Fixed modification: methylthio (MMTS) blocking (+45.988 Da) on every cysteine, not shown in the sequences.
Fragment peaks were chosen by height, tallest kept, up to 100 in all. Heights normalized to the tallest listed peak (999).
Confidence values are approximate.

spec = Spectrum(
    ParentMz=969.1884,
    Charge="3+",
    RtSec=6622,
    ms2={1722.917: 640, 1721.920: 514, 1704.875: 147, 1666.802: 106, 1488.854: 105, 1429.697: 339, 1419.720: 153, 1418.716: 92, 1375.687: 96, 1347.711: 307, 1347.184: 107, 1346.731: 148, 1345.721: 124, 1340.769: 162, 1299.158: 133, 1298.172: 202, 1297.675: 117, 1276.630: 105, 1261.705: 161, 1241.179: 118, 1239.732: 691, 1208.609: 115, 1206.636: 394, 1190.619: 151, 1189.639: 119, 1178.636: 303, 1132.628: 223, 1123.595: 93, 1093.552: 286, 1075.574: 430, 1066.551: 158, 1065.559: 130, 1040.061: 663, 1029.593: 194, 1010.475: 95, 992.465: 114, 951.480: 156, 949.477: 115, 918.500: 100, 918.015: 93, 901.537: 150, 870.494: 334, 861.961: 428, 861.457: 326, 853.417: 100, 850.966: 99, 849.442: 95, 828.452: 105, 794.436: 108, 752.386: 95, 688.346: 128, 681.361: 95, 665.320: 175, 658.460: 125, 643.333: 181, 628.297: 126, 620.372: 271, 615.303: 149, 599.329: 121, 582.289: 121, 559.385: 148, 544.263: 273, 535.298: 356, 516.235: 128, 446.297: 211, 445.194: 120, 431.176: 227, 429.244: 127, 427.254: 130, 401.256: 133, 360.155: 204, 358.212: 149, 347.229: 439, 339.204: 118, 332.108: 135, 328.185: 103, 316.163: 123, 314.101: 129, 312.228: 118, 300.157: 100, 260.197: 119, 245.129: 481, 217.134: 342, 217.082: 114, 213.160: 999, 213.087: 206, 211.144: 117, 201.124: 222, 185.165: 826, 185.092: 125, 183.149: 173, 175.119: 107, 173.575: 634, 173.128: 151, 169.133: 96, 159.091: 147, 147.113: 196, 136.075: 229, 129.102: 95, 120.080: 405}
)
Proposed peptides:
1. VLVDTDIAPFIPDFTPLQNEVLVSLK with a sodium ion in place of a proton (+21.982 Da); the site is not settled, 0.90
Precursor neutral mass: 2904.543 Da
Annotation:
120.080	immonium F
129.102	y1-H2O
147.113	y1
185.165	a2
213.160	b2
260.197	y2
300.157	internal DIA
312.228	b3
314.101	internal DTD-H2O
316.163	internal APF
328.185	internal LVD
332.108	internal DTD
339.204	internal PLQ
347.229	y3
358.212	internal PFI
427.254	b4
431.176	internal VDTD
445.194	internal DTDI
446.297	y4
559.385	y5
582.289	internal PLQNE
620.372	y11++
643.333	b6
658.460	y6
681.361	internal PLQNEV
861.457	y15++
861.961	y15++ iso1
901.537	y8
1029.593	y9
1040.061	y18++
1075.574	y19++
1123.595	y20-NH3++
1189.639	y21++
1239.732	y11
1297.675	y23++
1298.172	y23++ iso1
1340.769	y12
1418.716	b13
1419.720	b13 iso1
1704.875	y15-NH3
1721.920	y15
1722.917	y15 iso1

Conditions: Organism: Mus musculus. Recorded for this sample: material: lacrimal gland; strain: BALB/c; health: healthy control; time: 38 weeks of age; extract: urea lysate, S-Trap tryptic digest. Proteolysis: trypsin. Data were collected with HCD fragmentation on Orbitrap Fusion ETD.